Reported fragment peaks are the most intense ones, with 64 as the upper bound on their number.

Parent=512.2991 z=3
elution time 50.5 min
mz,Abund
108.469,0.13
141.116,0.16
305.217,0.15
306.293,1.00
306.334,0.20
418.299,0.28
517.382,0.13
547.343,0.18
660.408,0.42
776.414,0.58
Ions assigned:
660.408 y6
418.299 b1 +[+304.2071]-I
547.343 b2 +E
776.414 b4 +ND
305.217 whole tag
Call: [+304.2071]-IENDVATILSR (prob. 90%)
PTMs: a TMTpro tag on the N-terminus
Calculated mass: 1533.8687 Da
Intensity explained: 50%
Backbone bonds with an ion: 4 of 10
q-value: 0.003
Source protein: Actin-binding protein WASF1 (Wasf1, Q8R5H6)
Taxon: Mus musculus
Residues whose order the peaks leave open: N3-D4, A6-R11

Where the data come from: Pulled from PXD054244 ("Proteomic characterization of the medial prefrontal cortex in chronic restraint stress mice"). In terms of species, the sample is from Mus musculus. Sample details: material: medial prefrontal cortex. The peptides result from digestion with trypsin. Data acquired on Orbitrap Fusion Lumos.